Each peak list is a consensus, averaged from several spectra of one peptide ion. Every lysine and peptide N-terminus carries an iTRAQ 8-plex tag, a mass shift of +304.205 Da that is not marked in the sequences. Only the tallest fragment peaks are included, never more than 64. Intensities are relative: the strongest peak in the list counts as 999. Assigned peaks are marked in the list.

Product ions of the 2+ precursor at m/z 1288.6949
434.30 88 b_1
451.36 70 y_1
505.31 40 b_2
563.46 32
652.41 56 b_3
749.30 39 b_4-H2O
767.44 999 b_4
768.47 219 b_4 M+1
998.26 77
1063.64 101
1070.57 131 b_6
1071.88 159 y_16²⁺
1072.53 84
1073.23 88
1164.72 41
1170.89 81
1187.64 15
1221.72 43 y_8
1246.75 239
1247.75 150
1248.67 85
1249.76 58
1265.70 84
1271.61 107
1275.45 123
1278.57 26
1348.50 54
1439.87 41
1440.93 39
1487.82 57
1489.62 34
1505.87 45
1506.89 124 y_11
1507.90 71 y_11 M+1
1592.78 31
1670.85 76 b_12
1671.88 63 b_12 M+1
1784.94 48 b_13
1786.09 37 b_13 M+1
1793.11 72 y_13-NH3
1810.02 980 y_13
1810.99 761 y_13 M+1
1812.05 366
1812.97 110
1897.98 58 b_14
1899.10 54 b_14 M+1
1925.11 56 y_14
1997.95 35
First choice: EAFDFRPGMMAINLDLK (high, 99%)
Modifications: only the fixed ones
Molecular formula: C102[13C]14H186N28[15N]2O31S2
Monoisotopic mass: 2575.3752 Da
Intensity explained: 66%
Bonds covered: 10 of 16
Residues whose order the peaks leave open: F5-R6, P7-M9, M10-I12, D15-L16

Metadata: The specimen is from Arabidopsis thaliana. Acquired with CID fragmentation. Expect fragment mass errors of up to 0.5 m/z.